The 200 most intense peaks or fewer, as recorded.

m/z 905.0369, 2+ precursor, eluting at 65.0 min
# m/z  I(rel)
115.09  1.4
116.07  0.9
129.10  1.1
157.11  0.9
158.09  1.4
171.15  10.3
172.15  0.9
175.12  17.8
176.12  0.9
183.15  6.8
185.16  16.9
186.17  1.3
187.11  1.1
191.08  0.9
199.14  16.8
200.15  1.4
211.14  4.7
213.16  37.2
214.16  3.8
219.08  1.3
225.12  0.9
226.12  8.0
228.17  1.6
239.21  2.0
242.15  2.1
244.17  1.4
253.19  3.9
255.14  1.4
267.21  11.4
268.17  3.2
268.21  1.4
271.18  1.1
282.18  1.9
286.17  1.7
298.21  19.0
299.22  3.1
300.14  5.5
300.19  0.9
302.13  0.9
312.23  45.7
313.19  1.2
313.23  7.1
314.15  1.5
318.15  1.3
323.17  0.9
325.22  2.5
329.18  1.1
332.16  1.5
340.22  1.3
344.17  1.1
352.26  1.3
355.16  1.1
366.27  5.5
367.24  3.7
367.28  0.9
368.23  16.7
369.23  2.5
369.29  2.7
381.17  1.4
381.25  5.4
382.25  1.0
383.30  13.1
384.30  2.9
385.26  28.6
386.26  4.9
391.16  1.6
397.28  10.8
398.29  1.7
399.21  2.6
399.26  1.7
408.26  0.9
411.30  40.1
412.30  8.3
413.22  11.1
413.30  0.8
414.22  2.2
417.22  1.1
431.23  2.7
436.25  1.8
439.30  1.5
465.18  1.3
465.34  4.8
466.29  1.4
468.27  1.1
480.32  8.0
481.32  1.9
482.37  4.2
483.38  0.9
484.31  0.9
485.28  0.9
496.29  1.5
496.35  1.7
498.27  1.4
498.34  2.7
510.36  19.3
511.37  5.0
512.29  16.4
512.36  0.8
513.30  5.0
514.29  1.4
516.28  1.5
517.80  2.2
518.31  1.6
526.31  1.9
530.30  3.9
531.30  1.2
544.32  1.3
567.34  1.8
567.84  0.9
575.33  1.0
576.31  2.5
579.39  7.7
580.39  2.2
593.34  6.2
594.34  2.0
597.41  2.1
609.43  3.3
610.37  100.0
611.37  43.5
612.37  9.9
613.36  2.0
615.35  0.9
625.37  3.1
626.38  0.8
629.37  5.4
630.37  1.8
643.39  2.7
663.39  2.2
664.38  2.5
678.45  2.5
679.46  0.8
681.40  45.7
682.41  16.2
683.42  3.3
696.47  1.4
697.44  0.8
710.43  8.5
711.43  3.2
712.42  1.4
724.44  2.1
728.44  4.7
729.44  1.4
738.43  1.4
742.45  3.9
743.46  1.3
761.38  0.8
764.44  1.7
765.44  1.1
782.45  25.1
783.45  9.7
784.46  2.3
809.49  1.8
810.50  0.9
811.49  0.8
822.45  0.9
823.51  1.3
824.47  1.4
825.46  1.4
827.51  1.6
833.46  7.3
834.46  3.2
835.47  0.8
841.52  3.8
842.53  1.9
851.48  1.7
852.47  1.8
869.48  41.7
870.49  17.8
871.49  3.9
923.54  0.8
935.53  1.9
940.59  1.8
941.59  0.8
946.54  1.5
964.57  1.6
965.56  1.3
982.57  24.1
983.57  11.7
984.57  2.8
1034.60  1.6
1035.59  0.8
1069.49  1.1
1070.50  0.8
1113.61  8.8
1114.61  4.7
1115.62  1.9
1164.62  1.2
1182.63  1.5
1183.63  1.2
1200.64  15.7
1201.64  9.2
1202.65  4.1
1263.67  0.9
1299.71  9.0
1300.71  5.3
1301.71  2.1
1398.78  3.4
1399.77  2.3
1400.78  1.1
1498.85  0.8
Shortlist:
#1 VLVVVVSMLSTAPQPIR [0.99]
Modified residues: none; Molecular formula: C82H145N21O22S; Monoisotopic mass: 1808.0594 Da; Error: -0.1 ppm; Backbone bonds with an ion: 13 of 16; From protein: ADP-ribosylation factor-binding protein GGA1 (GGA1, Q9UJY5); Protein positions: 540-556; Protein's organism: Homo sapiens; Order not fixed by the main ion series: V1-L2, P13-Q14, P15-I16
Marked peaks: y1-H2O+ (157.11), y1-NH3+ (158.09), int VV-CO (171.15), int VV-CO isotope (172.15), y1+ (175.12), y1+ isotope (176.12), int PI-CO (183.15), a2+ (185.16), a2+ isotope (186.17), int VS (187.11), int SM-CO (191.08), int VV (199.14), int VV isotope (200.15), int PI (211.14), b2+ (213.16), b2+ isotope (214.16), int SM (219.08), int PQ (226.12), int VVS-H2O (268.17), y2-NH3+ (271.18), int VVS (286.17), int VVV (298.21), int VVV isotope (299.22), int VSM-H2O (300.14), b3+ (312.23), b3+ isotope (313.23), int SML-H2O (314.15), int VSM (318.15), int PQP (323.17), int SML (332.16), y3-NH3+ (368.23), y3-NH3+ isotope (369.23), a4+ (383.30), a4+ isotope (384.30), y3+ (385.26), y3+ isotope (386.26), int VVVV (397.28), int VVVV isotope (398.29), b4+ (411.30), b4+ isotope (412.30), b4+ 2nd isotope (413.30), int VVSM (417.22), int VSML (431.23), int PQPI (436.25), a5+ (482.37), a5+ isotope (483.38), b5+ (510.36), b5+ isotope (511.37), y5-NH3+ (593.34), y5-NH3+ isotope (594.34), b6+ (609.43), y5+ (610.37), y5+ isotope (611.37), y5+ 2nd isotope (612.37), y6-NH3+ (664.38), b7-H2O+ (678.45), b7-H2O+ isotope (679.46), y6+ (681.40), y6+ isotope (682.41), b7+ (696.47), y7-H2O+ (764.44), y7+ (782.45), y7+ isotope (783.45), y7+ 2nd isotope (784.46), b8-H2O+ (809.49), b8-H2O+ isotope (810.50), b8+ (827.51), y8-H2O+ (851.48), y8+ (869.48), y8+ isotope (870.49), y8+ 2nd isotope (871.49), b9+ (940.59), b9+ isotope (941.59), y9-H2O+ (964.57), y9+ (982.57), y9+ isotope (983.57), y9+ 2nd isotope (984.57), y10+ (1113.61), y10+ isotope (1114.61), y10+ 2nd isotope (1115.62), y11-H2O+ (1182.63), y11-H2O+ isotope (1183.63), y11+ (1200.64), y11+ isotope (1201.64), y11+ 2nd isotope (1202.65), y12+ (1299.71), y12+ isotope (1300.71), y12+ 2nd isotope (1301.71), y13+ (1398.78), y13+ isotope (1399.77), y13+ 2nd isotope (1400.78)

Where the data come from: The sample was taken from Homo sapiens. The peptide ions were fragmented by HCD.